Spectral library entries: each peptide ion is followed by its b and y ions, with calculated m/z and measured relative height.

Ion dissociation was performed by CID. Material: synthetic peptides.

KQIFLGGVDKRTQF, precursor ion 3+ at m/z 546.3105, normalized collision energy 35
166.086 ... 36 (y_1),
257.161 ... 12 (b_2),
340.198 ... 229 (y_5++),
370.245 ... 24 (b_3),
397.711 ... 48 (y_6++),
422.258 ... 12 (b_8++),
447.246 ... 24 (y_7++),
475.756 ... 36 (y_8++),
479.771 ... 36 (b_9++),
504.267 ... 120 (y_9++),
517.313 ... 36 (b_4),
551.294 ... 36 (y_4),
560.809 ... 96 (y_10++),
621.870 ... 24 (b_11++),
630.397 ... 48 (b_5),
634.343 ... 193 (y_11++),
672.393 ... 60 (b_12++),
679.389 ... 132 (y_5),
687.419 ... 36 (b_6),
690.885 ... 999 (y_12++),
736.423 ... 241 (b_13++),
744.440 ... 60 (b_7),
754.915 ... 855 (y_13++),
794.416 ... 84 (y_6),
843.509 ... 24 (b_8),
958.536 ... 60 (b_9),
1007.527 ... 36 (y_9),
1120.611 ... 12 (y_10)

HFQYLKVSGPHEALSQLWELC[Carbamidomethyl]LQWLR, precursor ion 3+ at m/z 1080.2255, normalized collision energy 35
413.193 ... 26 (b_3),
458.756 ... 26 (b_7++),
474.282 ... 117 (y_3),
502.272 ... 13 (b_8++),
530.782 ... 26 (b_9++),
559.295 ... 26 (y_8++),
576.257 ... 52 (b_4),
579.309 ... 26 (b_10++),
602.341 ... 130 (y_4),
647.838 ... 26 (b_11++),
652.334 ... 26 (y_9++),
689.341 ... 130 (b_5),
712.359 ... 104 (b_12++),
715.425 ... 143 (y_5),
747.878 ... 156 (b_13++),
772.906 ... 39 (y_11++),
804.420 ... 350 (b_14++),
816.422 ... 39 (y_12++),
817.436 ... 65 (b_6),
847.936 ... 104 (b_15++),
872.964 ... 13 (y_13++),
875.456 ... 376 (y_6),
908.482 ... 13 (y_14++),
911.965 ... 324 (b_16++),
916.504 ... 104 (b_7),
968.507 ... 999 (b_17++),
973.004 ... 39 (y_15++),
988.540 ... 337 (y_7),
1003.536 ... 78 (b_8),
1041.533 ... 52 (y_16++),
1060.557 ... 104 (b_9),
1061.547 ... 493 (b_18++),
1090.059 ... 26 (y_17++),
1117.582 ... 454 (y_8),
1118.570 ... 260 (y_18++),
1126.068 ... 402 (b_19++),
1157.610 ... 39 (b_10),
1162.086 ... 91 (y_19++),
1182.610 ... 519 (b_20++),
1211.620 ... 65 (y_20++),
1262.626 ... 169 (b_21++),
1275.668 ... 52 (y_21++),
1294.669 ... 39 (b_11),
1303.662 ... 739 (y_9),
1319.168 ... 130 (b_22++),
1332.210 ... 78 (y_22++),
1383.197 ... 156 (b_23++),
1413.742 ... 143 (y_23++),
1416.746 ... 260 (y_10),
1423.712 ... 26 (b_12),
1476.237 ... 65 (b_24++),
1477.771 ... 272 (y_24++),
1494.749 ... 26 (b_13),
1532.779 ... 246 (b_25++),
1544.804 ... 117 (y_11),
1551.305 ... 26 (y_25++),
1607.833 ... 26 (b_14),
1631.836 ... 246 (y_12),
1744.920 ... 65 (y_13),
1815.957 ... 65 (y_14),
1936.008 ... 13 (b_17),
1945.000 ... 26 (y_15)

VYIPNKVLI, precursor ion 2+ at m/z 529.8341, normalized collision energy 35
236.678 ... 20 (y_4++),
245.186 ... 70 (y_2),
263.139 ... 509 (b_2),
342.226 ... 20 (y_6++),
376.223 ... 370 (b_3),
398.768 ... 170 (y_7++),
407.745 ... 40 (b_7++),
464.287 ... 210 (b_8++),
683.445 ... 999 (y_6),
715.414 ... 10 (b_6),
796.529 ... 240 (y_7),
814.482 ... 190 (b_7),
927.566 ... 250 (b_8)

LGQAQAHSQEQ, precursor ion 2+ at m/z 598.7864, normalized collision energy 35
171.113 ... 16 (b_2),
276.119 ... 143 (y_2),
299.171 ... 143 (b_3),
370.208 ... 111 (b_4),
404.178 ... 32 (y_3),
461.230 ... 127 (b_9++),
491.210 ... 143 (y_4),
498.267 ... 206 (b_5),
513.734 ... 111 (y_9++),
525.752 ... 999 (b_10++),
542.244 ... 174 (y_10++),
569.304 ... 174 (b_6),
628.269 ... 238 (y_5),
699.306 ... 365 (y_6),
706.363 ... 254 (b_7),
793.395 ... 127 (b_8),
827.364 ... 254 (y_7),
898.401 ... 365 (y_8),
921.454 ... 666 (b_9),
1050.496 ... 967 (b_10)

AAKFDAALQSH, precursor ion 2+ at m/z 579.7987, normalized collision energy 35
243.109 ... 150 (y_2),
271.176 ... 90 (b_3),
313.666 ... 10 (y_6++),
371.167 ... 120 (y_3),
394.719 ... 20 (b_8++),
418.245 ... 330 (b_4),
444.714 ... 20 (y_8++),
458.748 ... 40 (b_9++),
484.251 ... 250 (y_4),
502.264 ... 30 (b_10++),
508.762 ... 839 (y_9++),
533.272 ... 330 (b_5),
544.280 ... 230 (y_10++),
555.289 ... 260 (y_5),
604.309 ... 120 (b_6),
626.326 ... 370 (y_6),
675.346 ... 180 (b_7),
741.353 ... 709 (y_7),
788.430 ... 190 (b_8),
888.421 ... 999 (y_8),
916.489 ... 180 (b_9),
1003.521 ... 230 (b_10),
1016.516 ... 60 (y_9)

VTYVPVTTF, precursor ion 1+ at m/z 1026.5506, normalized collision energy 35
364.187 ... 10 (b_3),
368.182 ... 20 (y_3),
463.255 ... 40 (b_4),
560.308 ... 40 (b_5),
564.303 ... 999 (y_5),
659.376 ... 130 (b_6),
663.371 ... 60 (y_6),
760.424 ... 90 (b_7),
826.435 ... 50 (y_7),
861.472 ... 190 (b_8)

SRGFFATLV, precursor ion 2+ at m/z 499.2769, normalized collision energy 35
384.195 ... 40 (b_7++),
403.255 ... 30 (y_4),
440.737 ... 999 (b_8++),
448.230 ... 50 (b_4),
550.324 ... 30 (y_5),
595.299 ... 91 (b_5),
666.336 ... 202 (b_6),
767.383 ... 515 (b_7),
880.468 ... 323 (b_8)

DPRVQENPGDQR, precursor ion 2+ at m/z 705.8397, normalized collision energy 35
303.178 ... 30 (y_2),
648.326 ... 999 (y_11++),
993.475 ... 40 (b_9),
1108.502 ... 20 (b_10)

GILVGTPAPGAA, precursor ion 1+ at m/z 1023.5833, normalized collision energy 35
315.166 ... 253 (y_4),
383.265 ... 27 (b_4),
386.203 ... 40 (y_5),
440.287 ... 27 (b_5),
483.256 ... 999 (y_6),
541.334 ... 67 (b_6),
584.304 ... 120 (y_7),
638.387 ... 13 (b_7),
641.325 ... 293 (y_8),
709.424 ... 599 (b_8),
740.394 ... 200 (y_9),
806.477 ... 13 (b_9),
853.478 ... 293 (y_10),
863.499 ... 93 (b_10),
934.536 ... 786 (b_11),
966.562 ... 27 (y_11)

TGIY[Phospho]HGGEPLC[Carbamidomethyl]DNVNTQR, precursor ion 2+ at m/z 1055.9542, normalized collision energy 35
404.225 ... 10 (y_3),
515.190 ... 40 (b_4),
518.268 ... 90 (y_4),
608.791 ... 10 (y_10++),
617.337 ... 20 (y_5),
652.249 ... 120 (b_5),
690.768 ... 20 (b_12++),
709.271 ... 80 (b_6),
731.379 ... 450 (y_6),
747.790 ... 20 (b_13++),
766.292 ... 50 (b_7),
797.324 ... 50 (b_14++),
798.863 ... 170 (y_14++),
846.406 ... 90 (y_7),
895.335 ... 619 (b_8),
920.378 ... 130 (y_15++),
976.920 ... 40 (y_16++),
992.387 ... 70 (b_9),
1005.430 ... 40 (y_17++),
1006.437 ... 150 (y_8),
1105.471 ... 130 (b_10),
1119.521 ... 30 (y_9),
1216.574 ... 999 (y_10),
1265.502 ... 40 (b_11),
1345.616 ... 60 (y_11),
1380.529 ... 310 (b_12),
1402.638 ... 130 (y_12),
1459.659 ... 330 (y_13),
1494.572 ... 40 (b_13),
1593.640 ... 100 (b_14),
1596.718 ... 70 (y_14),
1707.683 ... 40 (b_15),
1936.790 ... 20 (b_17)

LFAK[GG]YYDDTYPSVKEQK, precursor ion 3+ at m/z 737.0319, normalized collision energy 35
261.160 ... 70 (b_2),
275.171 ... 20 (y_2),
332.197 ... 40 (b_3),
359.708 ... 10 (y_6++),
369.203 ... 30 (b_5++),
404.214 ... 30 (y_3),
408.235 ... 200 (y_7++),
450.734 ... 10 (b_6++),
489.766 ... 120 (y_8++),
532.309 ... 50 (y_4),
540.290 ... 70 (y_9++),
565.761 ... 10 (b_8++),
574.335 ... 120 (b_4),
597.804 ... 80 (y_10++),
616.285 ... 60 (b_9++),
631.377 ... 50 (y_5),
655.317 ... 80 (y_11++),
697.817 ... 60 (b_10++),
718.409 ... 110 (y_6),
746.343 ... 20 (b_11++),
815.462 ... 480 (y_7),
818.380 ... 480 (y_13++),
839.393 ... 10 (b_13++),
900.461 ... 50 (b_6),
903.441 ... 20 (b_14++),
939.449 ... 260 (y_14++),
967.962 ... 100 (b_15++),
974.968 ... 999 (y_15++),
978.525 ... 80 (y_8),
1015.488 ... 30 (b_7),
1031.991 ... 20 (b_16++),
1048.502 ... 70 (y_16++),
1079.573 ... 20 (y_9),
1130.515 ... 30 (b_8),
1194.600 ... 20 (y_10),
1231.563 ... 70 (b_9),
1394.626 ... 70 (b_10)

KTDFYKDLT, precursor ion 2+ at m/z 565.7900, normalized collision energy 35
230.150 ... 77 (b_2),
233.150 ... 115 (y_2),
328.158 ... 58 (b_5++),
345.177 ... 173 (b_3),
392.205 ... 19 (b_6++),
449.719 ... 135 (b_7++),
451.219 ... 38 (y_7++),
476.271 ... 423 (y_4),
492.245 ... 711 (b_4),
501.743 ... 192 (y_8++),
506.261 ... 999 (b_8++),
639.335 ... 173 (y_5),
655.309 ... 327 (b_5),
783.404 ... 442 (b_6),
786.403 ... 250 (y_6),
898.430 ... 192 (b_7),
901.430 ... 269 (y_7),
1002.478 ... 615 (y_8),
1011.515 ... 96 (b_8)

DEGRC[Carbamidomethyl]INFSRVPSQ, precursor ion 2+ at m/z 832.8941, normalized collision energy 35
331.161 ... 40 (y_3),
430.230 ... 10 (y_4),
458.199 ... 10 (b_4),
586.331 ... 10 (y_5),
618.230 ... 80 (b_5),
667.817 ... 50 (b_11++),
673.363 ... 30 (y_6),
710.859 ... 470 (y_12++),
716.344 ... 10 (b_12++),
731.314 ... 10 (b_6),
759.860 ... 60 (b_13++),
775.381 ... 999 (y_13++),
820.431 ... 30 (y_7),
934.474 ... 40 (y_8),
992.425 ... 10 (b_8),
1047.558 ... 30 (y_9),
1079.458 ... 10 (b_9),
1207.589 ... 40 (y_10)